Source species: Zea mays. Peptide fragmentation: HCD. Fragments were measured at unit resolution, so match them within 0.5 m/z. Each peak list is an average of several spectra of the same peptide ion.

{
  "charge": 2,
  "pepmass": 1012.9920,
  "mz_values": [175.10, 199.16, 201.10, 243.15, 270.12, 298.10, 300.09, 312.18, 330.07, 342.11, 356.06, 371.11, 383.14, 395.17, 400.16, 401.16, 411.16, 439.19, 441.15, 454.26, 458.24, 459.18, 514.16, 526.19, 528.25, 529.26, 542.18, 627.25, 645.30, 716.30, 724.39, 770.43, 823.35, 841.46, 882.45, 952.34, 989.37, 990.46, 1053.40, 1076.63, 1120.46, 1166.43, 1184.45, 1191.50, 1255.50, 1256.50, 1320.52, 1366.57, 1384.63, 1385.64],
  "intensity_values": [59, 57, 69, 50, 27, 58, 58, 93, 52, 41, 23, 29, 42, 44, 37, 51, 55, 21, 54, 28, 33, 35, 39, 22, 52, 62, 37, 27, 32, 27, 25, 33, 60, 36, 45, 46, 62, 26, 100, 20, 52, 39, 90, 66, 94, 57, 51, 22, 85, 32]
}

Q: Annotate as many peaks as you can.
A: 823.35 [y7], 952.34 [y8 +E], 1053.40 [y9 +T], 1184.45 [y10 +M], 1255.50 [y11 +A], 1384.63 [y12 +E], 312.18 [b3 +LVV], 441.15 [b4 +E], 528.25 [b5 +S], 770.43 [b7 +LE], 841.46 [b8 +A], 1366.57 [y12-H2O], 1256.50 [y11 iso1], 1385.64 [y12 iso1]

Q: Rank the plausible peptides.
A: LVVESLEAMTETEALDM[Oxidation]K, probability 99%

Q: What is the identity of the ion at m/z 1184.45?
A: The signal at m/z 1184.45 is annotated y10: the last 10 residues (MTETEALDMK), charge 1+.

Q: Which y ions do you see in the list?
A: y7, y8, y9, y10, y11 and y12.

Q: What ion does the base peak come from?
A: You are looking at y9 at m/z 1053.40, which corresponds to the last 9 residues (TETEALDMK), charge 1+.

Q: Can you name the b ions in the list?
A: b3, b4, b5, b7 and b8.